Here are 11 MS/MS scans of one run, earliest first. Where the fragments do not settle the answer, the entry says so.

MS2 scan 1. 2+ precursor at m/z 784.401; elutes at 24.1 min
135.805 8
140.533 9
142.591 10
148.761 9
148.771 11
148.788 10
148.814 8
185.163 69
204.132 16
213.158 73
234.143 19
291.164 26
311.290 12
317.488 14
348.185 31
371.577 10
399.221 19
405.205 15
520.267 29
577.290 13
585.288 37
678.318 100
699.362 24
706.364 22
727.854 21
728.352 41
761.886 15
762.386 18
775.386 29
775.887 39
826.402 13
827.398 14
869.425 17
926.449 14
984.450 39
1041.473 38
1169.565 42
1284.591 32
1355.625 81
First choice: IVADKD[Carbamidomethyl]YSVTANSK
Confidence: 40%
Other candidates: IVADK[Carbamidomethyl]DYSVTANSK [35%]
Peak annotations, assuming the first:
234.143,y2
348.185,y3
520.267,y5
706.364,y7
869.425,y8
1041.473,y9
1169.565,y10
585.288,y10++
1284.591,y11
1355.625,y12
678.318,y12++
727.854,y13++
213.158,b2
399.221,b4
699.362,b6
185.163,a2
775.386,precursor-H2O++
775.887,precursor-NH3++

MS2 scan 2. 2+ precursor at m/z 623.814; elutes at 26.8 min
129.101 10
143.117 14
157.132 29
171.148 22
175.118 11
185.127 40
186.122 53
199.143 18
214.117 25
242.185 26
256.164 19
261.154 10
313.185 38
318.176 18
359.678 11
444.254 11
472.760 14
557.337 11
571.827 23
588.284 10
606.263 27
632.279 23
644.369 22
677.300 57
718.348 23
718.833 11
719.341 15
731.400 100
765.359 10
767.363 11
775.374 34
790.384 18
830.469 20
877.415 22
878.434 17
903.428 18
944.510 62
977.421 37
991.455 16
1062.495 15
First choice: [Carbamidomethyl]-VGVGPGSVC[Carbamidomethyl]TTR
Confidence: 35%
Peak annotations:
175.118,y1
877.415,y8
214.117,b2
313.185,b3
129.101,a1
186.122,a2

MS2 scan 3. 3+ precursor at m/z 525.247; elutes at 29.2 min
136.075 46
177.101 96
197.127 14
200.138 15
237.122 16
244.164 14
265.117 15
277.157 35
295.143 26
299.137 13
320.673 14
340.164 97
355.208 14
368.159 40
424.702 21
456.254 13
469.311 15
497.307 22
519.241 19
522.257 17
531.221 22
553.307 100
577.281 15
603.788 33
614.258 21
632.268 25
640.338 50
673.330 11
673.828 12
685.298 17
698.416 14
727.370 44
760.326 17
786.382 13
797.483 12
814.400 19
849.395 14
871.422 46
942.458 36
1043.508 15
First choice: [Carbamidomethyl]-FYYTAGSSSPTHAK
Confidence: 75%
Peak annotations:
355.208,y3
456.254,y4
553.307,y5
277.157,y5++
640.338,y6
320.673,y6++
727.370,y7
814.400,y8
871.422,y9
942.458,y10
1043.508,y11
522.257,y11++
603.788,y12++
368.159,b2
531.221,b3
632.268,b4
760.326,b6
200.138,y2-H2O
614.258,b4-H2O
685.298,b5-H2O
177.101,a1
340.164,a2
519.241,precursor-H2O+++
237.122,int. YT-CO
265.117,int. YT
136.075,immonium Y

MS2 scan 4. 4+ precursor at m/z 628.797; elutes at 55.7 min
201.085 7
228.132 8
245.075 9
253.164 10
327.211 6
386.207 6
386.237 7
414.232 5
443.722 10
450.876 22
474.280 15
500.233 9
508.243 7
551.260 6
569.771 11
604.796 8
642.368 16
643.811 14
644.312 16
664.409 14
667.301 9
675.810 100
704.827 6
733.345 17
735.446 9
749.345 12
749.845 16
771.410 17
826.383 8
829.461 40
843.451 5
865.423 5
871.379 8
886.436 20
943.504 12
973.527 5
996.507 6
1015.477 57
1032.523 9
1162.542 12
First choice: [Carbamidomethyl]-LRFPAEDEFPDLSAHNNHM[Oxidation]AK
Confidence: 30%
Peak annotations:
569.771,y10++
675.810,y12++
450.876,y12+++
749.345,y13++
871.379,y15++
327.211,b2
474.280,b3
642.368,b5
771.410,b6
386.207,b6++
886.436,b7
443.722,b7++
1015.477,b8
508.243,b8++
1162.542,b9
643.811,y12-CH4SO++
667.301,y12-NH3++
201.085,int. AE
245.075,int. ED
644.312,y12-CH4SO++ M+1
749.845,y13++ M+1

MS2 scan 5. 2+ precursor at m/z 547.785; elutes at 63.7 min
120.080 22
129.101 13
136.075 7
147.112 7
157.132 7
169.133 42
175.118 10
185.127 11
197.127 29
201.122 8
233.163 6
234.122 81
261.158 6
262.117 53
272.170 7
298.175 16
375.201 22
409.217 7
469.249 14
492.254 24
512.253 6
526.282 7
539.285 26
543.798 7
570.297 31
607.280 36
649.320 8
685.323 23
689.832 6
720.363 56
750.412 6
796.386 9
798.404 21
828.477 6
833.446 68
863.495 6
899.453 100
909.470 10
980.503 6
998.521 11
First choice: [Carbamidomethyl]-GFLIDGYPR
Confidence: 70%
Peak annotations:
175.118,y1
272.170,y2
492.254,y4
607.280,y5
720.363,y6
833.446,y7
262.117,b2
375.201,b3
234.122,a2
233.163,int. FL-CO
261.158,int. FL
120.080,immonium F
136.075,immonium Y

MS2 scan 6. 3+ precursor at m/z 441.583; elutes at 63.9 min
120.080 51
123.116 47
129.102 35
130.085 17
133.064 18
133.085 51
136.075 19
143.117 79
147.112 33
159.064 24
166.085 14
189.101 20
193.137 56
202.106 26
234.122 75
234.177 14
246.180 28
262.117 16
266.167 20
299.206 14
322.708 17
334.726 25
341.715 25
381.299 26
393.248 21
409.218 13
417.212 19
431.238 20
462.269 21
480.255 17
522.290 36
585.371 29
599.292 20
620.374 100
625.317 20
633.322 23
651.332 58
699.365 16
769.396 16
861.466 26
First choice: [Carbamidomethyl]-LKYPLEEFVK
Confidence: 60%
Other candidates: LK[Carbamidomethyl]YPLEEFVK [10%]
Peak annotations, assuming the first:
147.112,y1
246.180,y2
393.248,y3
522.290,y4
651.332,y5
861.466,y7
431.238,y7++
299.206,b2
462.269,b3
129.102,y1-H2O
130.085,y1-NH3
633.322,y5-H2O
143.117,a1
120.080,immonium F
136.075,immonium Y

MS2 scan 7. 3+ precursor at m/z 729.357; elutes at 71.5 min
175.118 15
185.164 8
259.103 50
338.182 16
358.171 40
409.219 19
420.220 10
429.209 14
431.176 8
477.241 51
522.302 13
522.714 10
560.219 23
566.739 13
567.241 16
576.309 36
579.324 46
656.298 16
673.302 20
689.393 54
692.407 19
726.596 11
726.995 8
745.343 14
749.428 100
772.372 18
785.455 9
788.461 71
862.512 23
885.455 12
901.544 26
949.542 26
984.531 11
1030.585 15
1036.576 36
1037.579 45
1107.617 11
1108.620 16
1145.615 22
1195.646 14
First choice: [Carbamidomethyl]-SNVASSAAC[Carbamidomethyl]SSASSLGLGLAYR
Confidence: 70%
Peak annotations:
175.118,y1
338.182,y2
409.219,y3
522.302,y4
579.324,y5
692.407,y6
749.428,y7
862.512,y8
949.542,y9
1036.576,y10
1107.617,y11
259.103,b2
358.171,b3
429.209,b4
745.343,b8
656.298,b7-H2O
1037.579,y10 M+1

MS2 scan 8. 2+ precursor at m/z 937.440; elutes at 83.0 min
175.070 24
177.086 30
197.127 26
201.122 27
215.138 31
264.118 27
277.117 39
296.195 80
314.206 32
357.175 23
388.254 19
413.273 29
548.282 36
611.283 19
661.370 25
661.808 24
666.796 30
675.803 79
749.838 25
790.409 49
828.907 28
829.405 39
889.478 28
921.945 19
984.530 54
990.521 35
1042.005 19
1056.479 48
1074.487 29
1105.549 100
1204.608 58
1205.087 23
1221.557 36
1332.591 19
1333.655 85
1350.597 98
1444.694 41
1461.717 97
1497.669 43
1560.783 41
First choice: ELTEEK[Carbamidomethyl]ESAFEFLSSA
Confidence: 10%
Other candidates: ELTEEKE[Carbamidomethyl]SAFEFLSSA [5%]; ELTEE[Carbamidomethyl]KESAFEFLSSA [5%]; ELTE[Carbamidomethyl]EKESAFEFLSSA [5%]
Peak annotations, assuming the first:
177.086,y2
264.118,y3
1074.487,b9
1221.557,b10
611.283,b10++
1350.597,b11
675.803,b11++
1497.669,b12
1056.479,b9-H2O
1332.591,b11-H2O
666.796,b11-H2O++
215.138,a2

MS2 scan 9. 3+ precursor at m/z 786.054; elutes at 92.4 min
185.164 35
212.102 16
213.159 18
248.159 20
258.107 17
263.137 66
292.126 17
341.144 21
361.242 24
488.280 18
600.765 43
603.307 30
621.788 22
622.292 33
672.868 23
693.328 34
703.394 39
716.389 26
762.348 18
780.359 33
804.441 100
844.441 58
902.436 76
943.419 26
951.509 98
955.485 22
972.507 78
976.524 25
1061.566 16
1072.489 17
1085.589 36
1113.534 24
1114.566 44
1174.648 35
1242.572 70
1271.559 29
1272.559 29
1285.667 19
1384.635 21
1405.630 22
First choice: H[Carbamidomethyl]QADIASYQEAIQQLDAELR
Confidence: 35%
Other candidates: [Carbamidomethyl]-HQADIASYQEAIQQLDAELR [25%]; HQAD[Carbamidomethyl]IASYQEAIQQLDAELR [5%]
Peak annotations, assuming the first:
488.280,y4
603.307,y5
716.389,y6
844.441,y7
972.507,y8
1085.589,y9
1285.667,y11
622.292,b5
693.328,b6
780.359,b7
943.419,b8
600.765,b10++
1271.559,b11
1384.635,b12
955.485,y8-NH3
762.348,b7-H2O
1272.559,b11 M+1

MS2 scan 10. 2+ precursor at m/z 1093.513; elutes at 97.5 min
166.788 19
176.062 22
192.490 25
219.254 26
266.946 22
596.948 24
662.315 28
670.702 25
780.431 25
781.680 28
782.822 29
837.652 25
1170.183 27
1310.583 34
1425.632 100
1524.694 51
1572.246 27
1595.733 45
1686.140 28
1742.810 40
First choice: GDSALFAVNGFNM[Oxidation]LIN[Deamidated]GGSER
Confidence: 25%
Other candidates: GDSALFAVN[Deamidated]GFNM[Oxidation]LINGGSER [25%]; GDSALFAVNGFN[Deamidated]M[Oxidation]LINGGSER [5%]
Peak annotations, assuming the first:
1425.632,y13
1524.694,y14
1595.733,y15
1742.810,y16
662.315,b7

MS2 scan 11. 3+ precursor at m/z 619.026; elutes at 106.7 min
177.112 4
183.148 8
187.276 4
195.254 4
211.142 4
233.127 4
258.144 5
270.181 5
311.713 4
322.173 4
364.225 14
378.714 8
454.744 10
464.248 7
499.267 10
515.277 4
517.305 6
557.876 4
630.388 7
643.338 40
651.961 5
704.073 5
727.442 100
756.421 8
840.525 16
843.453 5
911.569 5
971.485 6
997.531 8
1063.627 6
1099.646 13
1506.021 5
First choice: [Carbamidomethyl]-LSLSNAISTALPLTQLR
Confidence: 65%
Peak annotations:
517.305,y4
630.388,y5
727.442,y6
364.225,y6++
840.525,y7
911.569,y8
1099.646,y10
258.144,b2
643.338,b6
756.421,b7
843.453,b8
997.531,b10-H2O
183.148,int. LP-CO
211.142,int. LP

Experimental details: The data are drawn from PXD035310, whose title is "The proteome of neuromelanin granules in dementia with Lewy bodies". Origin (species): Homo sapiens. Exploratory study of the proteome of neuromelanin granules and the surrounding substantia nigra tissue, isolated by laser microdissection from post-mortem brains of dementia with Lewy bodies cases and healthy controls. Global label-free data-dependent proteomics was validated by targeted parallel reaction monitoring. Protease used: trypsin. The instrument in this experiment was Orbitrap Fusion Lumos; ions were fragmented by HCD.